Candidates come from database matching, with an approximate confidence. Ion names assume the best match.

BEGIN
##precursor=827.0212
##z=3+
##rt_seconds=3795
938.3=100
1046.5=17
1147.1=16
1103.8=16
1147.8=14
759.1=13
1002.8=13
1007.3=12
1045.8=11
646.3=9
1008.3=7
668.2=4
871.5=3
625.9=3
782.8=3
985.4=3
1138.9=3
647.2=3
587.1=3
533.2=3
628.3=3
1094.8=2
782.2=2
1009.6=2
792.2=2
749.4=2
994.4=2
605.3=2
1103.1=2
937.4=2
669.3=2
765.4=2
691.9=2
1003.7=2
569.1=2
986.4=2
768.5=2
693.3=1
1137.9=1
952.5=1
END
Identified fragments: 533.2 y4, 938.3 y16 2+, 625.9 y16 3+, 1002.8 y17 2+, 1045.8 y18 2+, 1103.8 y19 2+, 1147.1 y20 2+, 587.1 b6-H2O
Best candidate: DASDSEPELEEEEEVGSNEKKE
P(correct): 0.90
Molecular formula: C99H155N25O49
Intensity explained: 56%
Bonds covered: 6 of 21
From protein: Protein wos2 (wos2, Q11118)
Location: 165-186
Taxon: Schizosaccharomyces pombe
Measured neutral mass: 2478.042 Da

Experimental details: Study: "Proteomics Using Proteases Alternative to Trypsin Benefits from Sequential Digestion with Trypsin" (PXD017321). The sample was prepared from Schizosaccharomyces pombe OY26. The sample: strain: oy26; material: whole cell lysate; extract: in-gel digest with AspN. The proteins had been digested by Asp-N. Instrument: LTQ Orbitrap Elite; fragmentation: CID. Fragment m/z values are accurate only to about 0.5.